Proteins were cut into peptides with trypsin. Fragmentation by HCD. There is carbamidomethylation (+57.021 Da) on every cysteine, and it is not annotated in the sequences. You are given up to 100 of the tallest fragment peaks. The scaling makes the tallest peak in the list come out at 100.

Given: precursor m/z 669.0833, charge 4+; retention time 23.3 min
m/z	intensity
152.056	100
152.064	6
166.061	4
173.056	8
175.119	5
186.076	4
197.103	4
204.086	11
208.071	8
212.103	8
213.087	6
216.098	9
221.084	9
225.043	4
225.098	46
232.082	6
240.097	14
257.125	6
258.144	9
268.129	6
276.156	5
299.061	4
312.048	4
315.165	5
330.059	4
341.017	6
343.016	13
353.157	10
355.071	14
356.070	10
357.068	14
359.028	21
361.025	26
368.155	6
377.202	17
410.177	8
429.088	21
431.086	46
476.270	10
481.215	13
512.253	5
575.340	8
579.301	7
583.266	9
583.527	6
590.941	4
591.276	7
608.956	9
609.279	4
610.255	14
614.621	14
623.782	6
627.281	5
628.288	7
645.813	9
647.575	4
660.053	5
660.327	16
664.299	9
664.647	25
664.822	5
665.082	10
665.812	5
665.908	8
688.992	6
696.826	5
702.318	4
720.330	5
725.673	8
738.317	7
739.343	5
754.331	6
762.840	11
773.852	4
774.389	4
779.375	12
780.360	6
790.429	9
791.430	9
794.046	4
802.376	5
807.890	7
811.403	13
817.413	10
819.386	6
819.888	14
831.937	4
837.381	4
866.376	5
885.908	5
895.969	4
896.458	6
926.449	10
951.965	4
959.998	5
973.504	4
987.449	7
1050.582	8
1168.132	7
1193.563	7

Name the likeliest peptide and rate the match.
SHQGAEQQQQQHHVFISQVVTEK, 0.99

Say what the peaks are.
276.156 y2
377.202 y3
476.270 y4
575.340 y5
790.429 y7
1050.582 y9
774.389 y20^3
225.098 b2
353.157 b3
410.177 b4
481.215 b5
610.255 b6
738.317 b7
866.376 b8
762.840 b13^2
885.908 b15^2
590.941 b15^3
258.144 y2-18
831.937 y14-17^2
895.969 y15-17^2
959.998 y16-17^2
754.331 b13-17^2
197.103 a2
664.822 parent-17^4
257.125 int QGA
315.165 int SQV
591.276 b15^3+i
791.430 y7+i

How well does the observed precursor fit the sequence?
The error is -0.5 ppm relative to the theoretical m/z of 669.0837.